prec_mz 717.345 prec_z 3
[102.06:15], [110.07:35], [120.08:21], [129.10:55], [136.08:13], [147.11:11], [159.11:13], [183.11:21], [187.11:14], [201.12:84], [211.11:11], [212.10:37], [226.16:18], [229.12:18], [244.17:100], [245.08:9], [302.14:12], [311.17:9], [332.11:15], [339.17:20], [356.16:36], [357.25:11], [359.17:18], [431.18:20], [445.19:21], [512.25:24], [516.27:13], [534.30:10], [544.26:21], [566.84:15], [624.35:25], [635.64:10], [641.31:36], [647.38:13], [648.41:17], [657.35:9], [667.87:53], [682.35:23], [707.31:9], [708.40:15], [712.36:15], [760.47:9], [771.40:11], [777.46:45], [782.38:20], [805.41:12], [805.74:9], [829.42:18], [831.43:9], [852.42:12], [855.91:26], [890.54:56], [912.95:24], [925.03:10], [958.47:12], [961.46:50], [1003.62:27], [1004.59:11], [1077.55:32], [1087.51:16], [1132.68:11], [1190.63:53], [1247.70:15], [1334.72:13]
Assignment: EVPNFYNAKEEFGIGVHEA
Reliability: confident
Formula: C98H140N24O31
Explained intensity: 37%
Bonds covered: 10 of 18
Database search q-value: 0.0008
Protein match: Coenzyme F420 hydrogenase subunit alpha (fruA, Q6LXG9)
Protein positions: 318-336
Species: Methanococcus maripaludis
Cleavage: one end was not made by the enzyme
Stretches of unproven order: E1-V2, Y6-K9, G13-I14, G15-V16, H17-A19
Fragment matches:
[102.06:15] [a1+], [110.07:35] [H immonium], [120.08:21] [F immonium], [129.10:55] [?], [136.08:13] [Y immonium], [147.11:11] [?], [159.11:13] [?], [183.11:21] [?], [187.11:14] [?], [201.12:84] [a2+], [211.11:11] [b2-H2O+], [212.10:37] [?], [226.16:18] [?], [229.12:18] [b2+], [244.17:100] [?], [245.08:9] [?], [302.14:12] [?], [311.17:9] [internal VPN], [332.11:15] [?], [339.17:20] [?], [356.16:36] [y3+], [357.25:11] [?], [359.17:18] [internal PNF], [431.18:20] [?], [445.19:21] [?], [512.25:24] [y5+], [516.27:13] [?], [534.30:10] [?], [544.26:21] [y10++], [566.84:15] [?], [624.35:25] [?], [635.64:10] [?], [641.31:36] [y17+++], [647.38:13] [?], [648.41:17] [?], [657.35:9] [?], [667.87:53] [?], [682.35:23] [y7+], [707.31:9] [internal PNFYNA], [708.40:15] [?], [712.36:15] [?], [760.47:9] [?], [771.40:11] [?], [777.46:45] [?], [782.38:20] [y14++], [805.41:12] [?], [805.74:9] [?], [829.42:18] [y8+], [831.43:9] [?], [852.42:12] [?], [855.91:26] [y15++], [890.54:56] [?], [912.95:24] [y16++], [925.03:10] [?], [958.47:12] [y9+], [961.46:50] [y17++], [1003.62:27] [?], [1004.59:11] [?], [1077.55:32] [?], [1087.51:16] [y10+], [1132.68:11] [?], [1190.63:53] [?], [1247.70:15] [?], [1334.72:13] [?]

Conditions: Organisms in this study: Nitratidesulfovibrio vulgaris str. Hildenborough and Methanococcus maripaludis S2. Digest: trypsin. Note that the data were acquired on Orbitrap Exploris 480 with HCD fragmentation.